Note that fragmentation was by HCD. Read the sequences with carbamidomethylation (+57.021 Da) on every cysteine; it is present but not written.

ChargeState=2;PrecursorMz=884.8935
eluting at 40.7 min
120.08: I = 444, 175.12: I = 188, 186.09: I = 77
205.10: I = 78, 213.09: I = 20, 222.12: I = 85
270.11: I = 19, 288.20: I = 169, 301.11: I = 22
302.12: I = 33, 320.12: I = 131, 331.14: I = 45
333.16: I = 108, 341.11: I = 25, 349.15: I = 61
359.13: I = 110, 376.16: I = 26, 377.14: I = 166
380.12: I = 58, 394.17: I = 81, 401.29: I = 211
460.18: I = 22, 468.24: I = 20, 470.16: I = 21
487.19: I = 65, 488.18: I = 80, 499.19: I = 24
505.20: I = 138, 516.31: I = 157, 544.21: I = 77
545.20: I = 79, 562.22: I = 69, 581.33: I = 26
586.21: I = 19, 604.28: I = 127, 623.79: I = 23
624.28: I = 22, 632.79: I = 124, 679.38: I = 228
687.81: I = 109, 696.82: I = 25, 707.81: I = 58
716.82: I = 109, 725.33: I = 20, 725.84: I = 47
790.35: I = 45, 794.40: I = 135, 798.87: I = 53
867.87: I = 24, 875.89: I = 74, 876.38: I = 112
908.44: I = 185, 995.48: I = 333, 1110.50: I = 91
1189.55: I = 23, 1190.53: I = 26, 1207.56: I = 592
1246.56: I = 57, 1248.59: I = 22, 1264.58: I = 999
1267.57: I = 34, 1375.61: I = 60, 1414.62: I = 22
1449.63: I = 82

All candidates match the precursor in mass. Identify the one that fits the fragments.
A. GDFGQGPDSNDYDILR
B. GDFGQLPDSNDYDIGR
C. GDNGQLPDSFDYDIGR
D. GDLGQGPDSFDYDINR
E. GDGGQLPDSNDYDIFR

A

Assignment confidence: 0.99
Labelled peaks: 120.08 -> Imm-F, 175.12 -> y1, 186.09 -> GQ internal, 205.10 -> FG internal, 213.09 -> PD internal, 270.11 -> GPD internal, 288.20 -> y2, 302.12 -> b3-H2O, 320.12 -> b3, 333.16 -> FGQ internal, 349.15 -> a4, 359.13 -> b4-H2O, 377.14 -> b4, 401.29 -> y3, 487.19 -> b5-H2O, 488.18 -> b5-NH3, 505.20 -> b5, 516.31 -> y4, 544.21 -> b6-H2O, 545.20 -> b6-NH3, 562.22 -> b6, 604.28 -> y10(2+), 623.79 -> y11-H2O(2+), 624.28 -> y11-NH3(2+), 632.79 -> y11(2+), 679.38 -> y5, 687.81 -> y12-H2O(2+), 696.82 -> y12(2+), 716.82 -> y13-NH3(2+), 725.33 -> y13(2+), 790.35 -> y14-NH3(2+), 794.40 -> y6, 798.87 -> y14(2+), 875.89 -> p-H2O(2+), 876.38 -> p-NH3(2+), 908.44 -> y7, 995.48 -> y8, 1110.50 -> y9, 1189.55 -> y10-H2O, 1190.53 -> y10-NH3, 1207.56 -> y10, 1246.56 -> y11-H2O, 1264.58 -> y11, 1375.61 -> y12-NH3